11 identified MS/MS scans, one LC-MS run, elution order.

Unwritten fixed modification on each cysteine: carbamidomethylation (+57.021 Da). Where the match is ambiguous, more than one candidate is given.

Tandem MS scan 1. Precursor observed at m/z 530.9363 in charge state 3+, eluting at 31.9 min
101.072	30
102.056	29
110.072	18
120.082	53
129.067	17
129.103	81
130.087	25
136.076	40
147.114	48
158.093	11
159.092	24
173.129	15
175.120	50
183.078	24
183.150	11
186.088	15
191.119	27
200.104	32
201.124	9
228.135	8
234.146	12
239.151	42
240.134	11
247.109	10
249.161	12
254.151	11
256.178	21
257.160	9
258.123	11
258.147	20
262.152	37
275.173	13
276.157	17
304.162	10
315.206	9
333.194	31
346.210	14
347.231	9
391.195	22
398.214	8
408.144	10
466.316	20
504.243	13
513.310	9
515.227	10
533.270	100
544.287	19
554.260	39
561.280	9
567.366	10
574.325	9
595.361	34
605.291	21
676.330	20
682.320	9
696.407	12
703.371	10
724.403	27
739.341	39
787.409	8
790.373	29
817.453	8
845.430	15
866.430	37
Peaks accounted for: 101.07 immonium Q; 102.06 immonium E; 120.08 b2-17^2; 136.08 immonium Y; 158.09 y1-17; 175.12 y1; 239.15 b2-17; 256.18 b2; 262.15 y2; 391.20 y3; 466.32 b4; 554.26 y4; 567.37 a5; 595.36 b5; 682.32 y5; 696.41 a6; 724.40 b6; 739.34 y6
Top candidate: VRPLEEQGQYESR (99%)
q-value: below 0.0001

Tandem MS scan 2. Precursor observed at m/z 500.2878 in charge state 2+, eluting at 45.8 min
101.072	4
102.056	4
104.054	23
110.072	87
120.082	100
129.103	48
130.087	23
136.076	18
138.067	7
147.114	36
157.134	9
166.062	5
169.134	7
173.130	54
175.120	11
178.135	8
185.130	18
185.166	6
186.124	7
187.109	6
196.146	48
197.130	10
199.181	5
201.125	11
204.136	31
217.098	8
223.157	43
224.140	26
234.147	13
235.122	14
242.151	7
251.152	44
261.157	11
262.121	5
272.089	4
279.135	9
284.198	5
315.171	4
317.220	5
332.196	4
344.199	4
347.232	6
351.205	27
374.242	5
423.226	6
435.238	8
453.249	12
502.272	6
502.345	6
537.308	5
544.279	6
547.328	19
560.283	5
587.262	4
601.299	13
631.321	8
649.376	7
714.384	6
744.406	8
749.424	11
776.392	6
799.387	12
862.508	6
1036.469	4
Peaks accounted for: 110.07 immonium H; 120.08 immonium F; 129.10 y1-18; 130.09 y1-17; 147.11 y1; 169.13 PV-28 internal; 186.12 y2-18; 187.11 y2-17; 197.13 PV internal; 204.14 y2; 223.16 a2; 251.15 b2; 344.20 PVF internal; 351.21 y3; 435.24 b4-18; 453.25 b4; 547.33 y5; 649.38 b6; 749.42 y7; 862.51 y8
Top candidate: HLTTPVFGK (99%)
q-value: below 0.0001

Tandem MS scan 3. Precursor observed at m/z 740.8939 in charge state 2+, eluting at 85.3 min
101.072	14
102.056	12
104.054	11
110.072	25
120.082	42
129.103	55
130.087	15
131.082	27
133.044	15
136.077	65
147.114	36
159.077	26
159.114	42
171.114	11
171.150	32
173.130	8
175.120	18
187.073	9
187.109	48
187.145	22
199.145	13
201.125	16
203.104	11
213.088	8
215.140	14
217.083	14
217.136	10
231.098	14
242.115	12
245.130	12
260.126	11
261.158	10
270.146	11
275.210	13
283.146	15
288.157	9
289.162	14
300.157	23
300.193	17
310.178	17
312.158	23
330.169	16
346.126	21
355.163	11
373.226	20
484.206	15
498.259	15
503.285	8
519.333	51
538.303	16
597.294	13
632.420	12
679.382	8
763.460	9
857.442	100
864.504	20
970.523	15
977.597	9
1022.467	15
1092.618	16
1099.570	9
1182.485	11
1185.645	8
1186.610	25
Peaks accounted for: 102.06 immonium E; 104.05 immonium M; 120.08 immonium F; 129.10 y1-18; 130.09 y1-17; 131.08 a2; 147.11 y1; 159.08 b2; 242.12 b3-18; 260.13 b3; 275.21 y2; 312.16 DLT-18 internal; 330.17 DLT internal; 346.13 TED internal; 373.23 PFK internal; 519.33 y4; 538.30 y9-17^2; 632.42 y5; 763.46 y6; 864.50 y7; 977.60 y8; 1092.62 y9
Top candidate: SATEDLTMLPFKK (99%)
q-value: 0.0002

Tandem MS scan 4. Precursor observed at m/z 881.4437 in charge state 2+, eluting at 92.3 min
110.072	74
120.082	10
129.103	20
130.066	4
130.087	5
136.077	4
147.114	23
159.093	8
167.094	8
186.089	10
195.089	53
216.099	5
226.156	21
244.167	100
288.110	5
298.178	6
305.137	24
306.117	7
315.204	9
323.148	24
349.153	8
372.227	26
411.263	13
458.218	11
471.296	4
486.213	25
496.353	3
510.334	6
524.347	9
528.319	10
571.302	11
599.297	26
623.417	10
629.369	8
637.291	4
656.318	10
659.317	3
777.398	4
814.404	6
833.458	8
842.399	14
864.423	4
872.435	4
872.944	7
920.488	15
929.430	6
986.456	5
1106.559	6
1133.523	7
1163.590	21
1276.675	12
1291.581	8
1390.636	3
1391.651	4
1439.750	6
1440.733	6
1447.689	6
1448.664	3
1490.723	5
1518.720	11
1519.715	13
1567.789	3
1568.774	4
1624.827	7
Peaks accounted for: 110.07 immonium H; 120.08 immonium F; 129.10 y1-18; 130.09 y1-17; 136.08 immonium Y; 147.11 y1; 159.09 immonium W; 167.09 a2; 186.09 GQ internal; 195.09 b2; 226.16 y2-18; 244.17 y2; 298.18 y3-17; 305.14 b3-18; 315.20 y3; 323.15 b3; 349.15 GQY internal; 372.23 y4; 458.22 a4; 471.30 y5; 486.21 b4; 528.32 y6; 571.30 a5; 599.30 b5; 629.37 y7; 637.29 b12-18^2; 656.32 b6; 814.40 a7; 833.46 y9; 842.40 b7; 872.44 parent-18^2; 872.94 parent-18^2 isotope; 920.49 y10; 929.43 b8; 986.46 b9; 1106.56 y11; 1133.52 b10; 1163.59 y12; 1276.68 y13; 1439.75 y14; 1447.69 b14; 1490.72 a15; 1518.72 b15; 1519.72 b15 isotope; 1567.79 y15; 1624.83 y16
Top candidate: HGQYLGWSGFTGVGAPK (99%)
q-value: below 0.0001

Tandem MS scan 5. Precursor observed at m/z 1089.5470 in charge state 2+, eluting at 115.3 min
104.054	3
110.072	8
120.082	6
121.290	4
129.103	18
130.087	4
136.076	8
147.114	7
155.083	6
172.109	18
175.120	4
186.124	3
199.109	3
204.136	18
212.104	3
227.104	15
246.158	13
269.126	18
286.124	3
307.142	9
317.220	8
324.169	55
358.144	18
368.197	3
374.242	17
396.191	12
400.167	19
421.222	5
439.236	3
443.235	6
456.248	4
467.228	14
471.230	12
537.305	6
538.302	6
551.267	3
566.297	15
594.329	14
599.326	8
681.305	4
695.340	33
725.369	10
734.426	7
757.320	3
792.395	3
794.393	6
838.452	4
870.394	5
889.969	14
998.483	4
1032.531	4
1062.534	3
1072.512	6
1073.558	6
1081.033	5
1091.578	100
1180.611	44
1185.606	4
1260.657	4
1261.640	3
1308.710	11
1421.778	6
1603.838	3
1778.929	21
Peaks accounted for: 104.05 immonium M; 129.10 y1-18; 130.09 y1-17; 136.08 immonium Y; 147.11 y1; 186.12 y2-18; 204.14 y2; 212.10 b3; 269.13 b4; 286.12 PGM internal; 317.22 y3; 358.14 MPE internal; 374.24 y4; 400.17 b5; 456.25 PSSAL internal; 471.23 PEML internal; 537.31 y5; 594.33 y6; 599.33 PEMLK internal; 725.37 y7; 838.45 y8; 870.39 b9; 889.97 y17^2; 998.48 b10; 1032.53 y20^2; 1081.03 parent-17^2; 1180.61 y12; 1308.71 y13; 1421.78 y14; 1778.93 y17
Top candidate: GGPGMPEMLKPSSALMGYGLGK (99%)
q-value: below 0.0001

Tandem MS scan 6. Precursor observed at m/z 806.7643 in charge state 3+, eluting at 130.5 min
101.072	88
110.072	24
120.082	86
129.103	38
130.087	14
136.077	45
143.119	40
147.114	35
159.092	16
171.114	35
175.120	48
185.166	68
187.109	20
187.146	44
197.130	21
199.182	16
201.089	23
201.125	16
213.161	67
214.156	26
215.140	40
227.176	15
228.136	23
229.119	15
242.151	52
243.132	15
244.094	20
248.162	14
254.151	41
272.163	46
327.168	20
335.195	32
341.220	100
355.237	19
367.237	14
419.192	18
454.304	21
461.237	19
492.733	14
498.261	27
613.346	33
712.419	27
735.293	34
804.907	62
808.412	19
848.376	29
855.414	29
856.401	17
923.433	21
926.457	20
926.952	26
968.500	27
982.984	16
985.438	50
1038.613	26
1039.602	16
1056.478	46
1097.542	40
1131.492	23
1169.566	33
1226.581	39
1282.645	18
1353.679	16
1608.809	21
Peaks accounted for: 101.07 immonium Q; 110.07 immonium H; 175.12 y1; 185.17 a2; 213.16 b2; 327.17 PSAA internal; 341.22 b3; 355.24 LQL internal; 419.19 y3; 454.30 b4; 735.29 y6; 804.91 y15^2; 848.38 y7; 926.46 y17^2; 926.95 y17^2 isotope; 982.98 y18^2; 985.44 y8; 1056.48 y9; 1169.57 y10; 1282.65 y11; 1353.68 y12; 1608.81 y15
Top candidate: VLQLINEPSAALLAHLSNDEDR (99%)
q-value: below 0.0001
Probably mixed in: GLTLEEIDELYSTK/2 at m/z 805.92, with 147.11 y1; 171.11 b2; 248.16 y2; 272.16 b3; 335.20 y3; 498.26 y4; 855.41 y7; 968.50 y8; 1097.54 y9; 1226.58 y10

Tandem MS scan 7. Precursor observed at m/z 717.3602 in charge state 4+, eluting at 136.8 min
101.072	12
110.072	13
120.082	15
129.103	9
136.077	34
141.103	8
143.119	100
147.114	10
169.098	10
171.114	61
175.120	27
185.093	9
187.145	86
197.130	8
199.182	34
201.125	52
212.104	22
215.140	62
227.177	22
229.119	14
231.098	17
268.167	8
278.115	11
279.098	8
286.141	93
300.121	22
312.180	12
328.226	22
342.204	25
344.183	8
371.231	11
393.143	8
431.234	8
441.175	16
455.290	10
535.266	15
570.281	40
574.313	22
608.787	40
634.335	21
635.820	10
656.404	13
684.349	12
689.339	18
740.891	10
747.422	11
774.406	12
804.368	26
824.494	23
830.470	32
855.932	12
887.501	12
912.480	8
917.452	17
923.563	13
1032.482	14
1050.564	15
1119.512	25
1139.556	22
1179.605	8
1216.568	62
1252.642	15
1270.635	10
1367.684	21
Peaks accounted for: 110.07 immonium H; 136.08 immonium Y; 143.12 a2; 171.11 b2; 175.12 y1; 286.14 b3; 300.12 PSD internal; 312.18 y2; 342.20 LDI internal; 393.14 NYD internal; 535.27 PNVSH internal; 574.31 y4; 608.79 y10^2; 634.34 PNVSHV internal; 689.34 y5; 804.37 y6; 917.45 y7; 1032.48 y8; 1119.51 y9; 1216.57 y10
Top candidate: GLDIPNVSHVINYDLPSDIDDYVHR (90%)
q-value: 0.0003
Probably mixed in: TLLLTEISTEYLQDDKLR/3 at m/z 717.73, with 215.14 b2; 328.23 b3; 887.50 y7; 1050.56 y8; 1179.61 y9; 1367.68 y11

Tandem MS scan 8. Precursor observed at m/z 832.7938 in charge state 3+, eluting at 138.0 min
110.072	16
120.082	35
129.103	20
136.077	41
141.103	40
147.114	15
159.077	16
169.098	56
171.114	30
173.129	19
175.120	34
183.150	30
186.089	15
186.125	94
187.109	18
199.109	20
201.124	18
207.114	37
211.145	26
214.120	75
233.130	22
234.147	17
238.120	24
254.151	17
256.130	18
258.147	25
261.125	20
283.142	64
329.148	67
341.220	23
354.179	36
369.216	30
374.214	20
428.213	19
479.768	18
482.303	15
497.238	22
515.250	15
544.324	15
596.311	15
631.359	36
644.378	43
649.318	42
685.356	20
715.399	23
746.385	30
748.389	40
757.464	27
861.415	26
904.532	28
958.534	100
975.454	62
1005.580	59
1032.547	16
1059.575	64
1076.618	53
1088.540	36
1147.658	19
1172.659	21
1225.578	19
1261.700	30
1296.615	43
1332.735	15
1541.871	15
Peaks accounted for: 129.10 y1-18; 147.11 y1; 186.13 a2; 214.12 b2; 234.15 y2; 238.12 PTG-18 internal; 256.13 PTG internal; 258.15 SVA internal; 329.15 b3; 341.22 VAVA internal; 369.22 VATP internal; 428.21 b4; 479.77 y9^2; 482.30 PTGLI internal; 497.24 b5-18; 515.25 b5; 596.31 b6-18; 649.32 y6; 685.36 b7; 748.39 y7; 958.53 y9; 1059.58 y10; 1172.66 y11
Top candidate: NVDVSVAVATPTGLITPIVTNAESK (99%)
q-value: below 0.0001

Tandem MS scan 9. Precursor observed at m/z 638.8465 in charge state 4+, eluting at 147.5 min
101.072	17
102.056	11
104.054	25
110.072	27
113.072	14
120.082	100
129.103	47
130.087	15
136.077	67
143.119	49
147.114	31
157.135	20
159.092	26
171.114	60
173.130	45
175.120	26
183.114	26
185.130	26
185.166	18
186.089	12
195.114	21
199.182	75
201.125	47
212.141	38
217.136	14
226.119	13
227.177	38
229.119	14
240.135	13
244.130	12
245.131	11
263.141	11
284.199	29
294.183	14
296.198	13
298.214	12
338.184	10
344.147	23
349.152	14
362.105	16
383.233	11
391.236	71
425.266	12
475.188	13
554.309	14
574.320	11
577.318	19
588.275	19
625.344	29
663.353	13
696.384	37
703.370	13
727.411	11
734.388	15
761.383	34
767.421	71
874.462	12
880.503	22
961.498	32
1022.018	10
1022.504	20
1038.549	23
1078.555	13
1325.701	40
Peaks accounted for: 102.06 immonium E; 104.05 immonium M; 110.07 immonium H; 120.08 immonium F; 143.12 a2; 171.11 b2; 175.12 y1; 284.20 b3; 298.21 AII internal; 344.15 LDD internal; 349.15 NSF internal; 362.11 DDM internal; 425.27 y3; 475.19 LDDM internal; 554.31 y4; 625.34 y5; 663.35 y12^2; 696.38 y6; 727.41 y13^2; 767.42 y7; 880.50 y8; 1022.02 y18^2; 1078.56 y19^2; 1325.70 y12
Top candidate: VAIILDDMIDKPNSFIAAAEHLR (99%)
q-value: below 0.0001

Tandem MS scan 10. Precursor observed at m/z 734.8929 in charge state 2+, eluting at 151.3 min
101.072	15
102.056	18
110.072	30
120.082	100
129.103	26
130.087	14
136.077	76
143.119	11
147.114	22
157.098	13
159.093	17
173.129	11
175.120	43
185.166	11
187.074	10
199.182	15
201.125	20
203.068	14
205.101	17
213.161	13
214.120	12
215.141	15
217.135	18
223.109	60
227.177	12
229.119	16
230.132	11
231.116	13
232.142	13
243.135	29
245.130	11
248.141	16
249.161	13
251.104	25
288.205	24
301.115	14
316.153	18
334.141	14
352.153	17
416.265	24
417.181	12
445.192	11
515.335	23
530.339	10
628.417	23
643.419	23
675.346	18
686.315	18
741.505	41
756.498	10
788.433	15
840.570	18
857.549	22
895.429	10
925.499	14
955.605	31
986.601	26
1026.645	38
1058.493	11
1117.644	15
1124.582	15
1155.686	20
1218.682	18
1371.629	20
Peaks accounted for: 102.06 immonium E; 136.08 immonium Y; 175.12 y1; 223.11 a2; 251.10 b2; 288.21 y2; 334.14 b3-18; 352.15 b3; 530.34 y4; 643.42 y5; 756.50 y6; 857.55 y7; 986.60 y8; 1117.64 y9; 1218.68 y10
Top candidate: SYTMETILLELR (99%)
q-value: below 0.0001

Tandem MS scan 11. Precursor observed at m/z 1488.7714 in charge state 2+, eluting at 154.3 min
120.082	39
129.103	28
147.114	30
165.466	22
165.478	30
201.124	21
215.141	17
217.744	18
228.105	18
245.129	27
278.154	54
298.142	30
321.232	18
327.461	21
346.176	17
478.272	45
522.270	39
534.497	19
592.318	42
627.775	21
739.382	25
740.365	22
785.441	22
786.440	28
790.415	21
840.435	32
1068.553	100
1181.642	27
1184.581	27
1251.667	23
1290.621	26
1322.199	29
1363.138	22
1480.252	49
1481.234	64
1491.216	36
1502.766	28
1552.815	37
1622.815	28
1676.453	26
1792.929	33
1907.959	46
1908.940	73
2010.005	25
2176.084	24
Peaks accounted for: 120.08 immonium F; 129.10 y1-18; 147.11 y1; 201.12 SI internal; 278.15 y2; 298.14 b3; 478.27 y4; 592.32 y5; 739.38 y6; 740.37 y14-17^2; 785.44 b7; 840.44 y7; 1068.55 b10; 1181.64 b11; 1184.58 y10; 1480.25 parent-17^2; 1907.96 b19
Top candidate: APEALFRPADLGLEAAGIDQTTFNSIMK (90%)
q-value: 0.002

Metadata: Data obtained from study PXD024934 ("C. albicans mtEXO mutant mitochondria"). Sample source (organism): Candida albicans. The sample: material: isolated mitochondria; extract: FASP trypsin digest. Digestion enzyme: trypsin. Fragmentation: HCD; instrument: LTQ Orbitrap Elite.